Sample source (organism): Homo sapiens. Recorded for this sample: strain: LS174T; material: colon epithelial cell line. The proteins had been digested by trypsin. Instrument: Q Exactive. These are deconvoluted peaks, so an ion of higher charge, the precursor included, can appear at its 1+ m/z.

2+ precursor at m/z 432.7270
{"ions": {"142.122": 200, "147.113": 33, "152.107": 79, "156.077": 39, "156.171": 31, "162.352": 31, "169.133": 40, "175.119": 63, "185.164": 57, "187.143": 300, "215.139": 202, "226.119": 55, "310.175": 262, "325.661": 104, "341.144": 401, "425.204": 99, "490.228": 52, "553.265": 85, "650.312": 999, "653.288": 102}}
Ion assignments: 147.11: y1 | 310.18: y2 | 425.20: y3 | 553.27: y4 | 650.31: y5 | 325.66: y5(2+) | 215.14: b2 | 187.14: a2 | 226.12: int(PQ) | 341.14: int(PQD)
Ranked matches: {"LTPQDYK": "99%"}
Calculated mass: 863.4389 Da | Matched intensity: 79% | Cleavages seen: 5 of 6 | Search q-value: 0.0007 | Protein: Acetyl-CoA carboxylase 1 (ACACA, Q13085) | Organism: Homo sapiens | Order taken from the database: L1-T2